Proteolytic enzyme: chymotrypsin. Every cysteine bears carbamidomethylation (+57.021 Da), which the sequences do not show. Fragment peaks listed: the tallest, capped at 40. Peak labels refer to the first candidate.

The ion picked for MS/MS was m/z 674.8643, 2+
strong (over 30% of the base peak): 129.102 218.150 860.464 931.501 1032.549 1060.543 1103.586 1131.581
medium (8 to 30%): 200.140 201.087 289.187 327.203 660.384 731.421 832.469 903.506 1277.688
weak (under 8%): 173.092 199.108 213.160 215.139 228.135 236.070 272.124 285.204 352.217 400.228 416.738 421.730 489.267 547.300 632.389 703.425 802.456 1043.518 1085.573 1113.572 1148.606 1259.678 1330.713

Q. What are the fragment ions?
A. 218.150 = y(2) +KA | 289.187 = y(3) +A | 489.267 = y(5) +AE | 285.204 = b(2) +KR | 400.228 = b(3) +D | 547.300 = b(4) +F | 660.384 = b(5) +L | 731.421 = b(6) +A | 860.464 = b(7) +E | 931.501 = b(8) +A | 1060.543 = b(9) +E | 1131.581 = b(10) +A | 1259.678 = b(11) +K | 200.140 = y(2)-18 | 421.730 = b(7)-18^2 | 1043.518 = b(9)-17 | 1113.572 = b(10)-18 | 632.389 = a(5) | 703.425 = a(6) | 832.469 = a(7) | 903.506 = a(8) | 1032.549 = a(9) | 1103.586 = a(10) | 173.092 = int(AE-28) | 201.087 = int(AE) | 272.124 = int(AEA)

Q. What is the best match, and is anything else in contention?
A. KRDFLAEAEAKA
Confidence: secure, 99%

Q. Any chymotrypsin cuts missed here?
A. Yes; the enzyme missed 2, after F4 and L5.